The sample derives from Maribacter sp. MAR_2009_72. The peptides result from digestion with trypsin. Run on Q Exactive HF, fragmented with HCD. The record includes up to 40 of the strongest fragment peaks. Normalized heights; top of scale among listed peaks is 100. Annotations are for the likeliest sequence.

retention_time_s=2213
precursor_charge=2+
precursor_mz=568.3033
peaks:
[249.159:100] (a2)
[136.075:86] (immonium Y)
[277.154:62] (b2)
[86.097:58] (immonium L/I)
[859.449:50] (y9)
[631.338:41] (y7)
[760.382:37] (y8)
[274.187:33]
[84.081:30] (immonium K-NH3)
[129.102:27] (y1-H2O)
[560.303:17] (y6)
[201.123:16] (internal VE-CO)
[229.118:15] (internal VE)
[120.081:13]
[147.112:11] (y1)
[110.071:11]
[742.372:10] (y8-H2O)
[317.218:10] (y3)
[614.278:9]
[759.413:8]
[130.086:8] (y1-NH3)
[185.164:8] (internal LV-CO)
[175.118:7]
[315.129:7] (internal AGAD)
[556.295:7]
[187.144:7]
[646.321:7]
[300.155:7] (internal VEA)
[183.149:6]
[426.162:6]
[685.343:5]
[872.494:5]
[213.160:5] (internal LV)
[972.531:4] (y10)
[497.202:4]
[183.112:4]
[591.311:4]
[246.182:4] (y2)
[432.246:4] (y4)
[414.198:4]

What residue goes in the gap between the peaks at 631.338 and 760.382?
The gap amounts to 129.044; the matching residue is glutamate (E) at residue mass 129.043.

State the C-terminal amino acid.
Lysine, K.

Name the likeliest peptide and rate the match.
YLVEAGADAVK (prob. 99%)

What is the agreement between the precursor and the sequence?
The error is 0.0 ppm relative to the theoretical m/z of 568.3033.